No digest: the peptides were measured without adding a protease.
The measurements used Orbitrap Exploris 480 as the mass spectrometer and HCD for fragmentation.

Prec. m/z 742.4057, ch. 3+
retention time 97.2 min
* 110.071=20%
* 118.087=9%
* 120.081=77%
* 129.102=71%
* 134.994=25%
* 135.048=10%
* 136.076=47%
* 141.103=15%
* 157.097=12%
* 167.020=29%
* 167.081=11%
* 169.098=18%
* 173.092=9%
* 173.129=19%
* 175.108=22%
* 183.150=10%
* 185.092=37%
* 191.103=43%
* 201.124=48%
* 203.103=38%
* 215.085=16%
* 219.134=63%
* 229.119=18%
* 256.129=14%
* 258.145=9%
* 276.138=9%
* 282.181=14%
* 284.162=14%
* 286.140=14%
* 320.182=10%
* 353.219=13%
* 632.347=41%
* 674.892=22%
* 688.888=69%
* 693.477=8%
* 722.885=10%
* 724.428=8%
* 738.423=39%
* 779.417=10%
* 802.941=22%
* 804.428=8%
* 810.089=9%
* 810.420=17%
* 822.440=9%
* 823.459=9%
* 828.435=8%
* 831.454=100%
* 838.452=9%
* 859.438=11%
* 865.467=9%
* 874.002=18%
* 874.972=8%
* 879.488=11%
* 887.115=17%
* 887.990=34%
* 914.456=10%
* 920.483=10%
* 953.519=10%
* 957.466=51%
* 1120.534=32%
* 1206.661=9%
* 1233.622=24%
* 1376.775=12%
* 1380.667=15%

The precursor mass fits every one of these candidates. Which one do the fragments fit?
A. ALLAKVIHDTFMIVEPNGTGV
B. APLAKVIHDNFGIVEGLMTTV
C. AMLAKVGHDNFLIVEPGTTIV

Candidate B, APLAKVIHDNFGIVEGLMTTV. b and y ions that find a matching peak: 2 for A, 15 for B and 1 for C.

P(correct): 99%
Peak assignments:
118.087  y1
219.134  y2
320.182  y3
169.098  b2
282.181  b3
353.219  b4
1206.661  b11
632.347  b12^2+
1376.775  b13
688.888  b13^2+
738.423  b14^2+
802.941  b15^2+
831.454  b16^2+
887.990  b17^2+
953.519  b18^2+
201.124  y2-18
879.488  b17-17^2+
141.103  a2
175.108  int TT-28
185.092  int TT-18
203.103  int TT
229.119  int VE
286.140  int VEG
110.071  immonium H
120.081  immonium F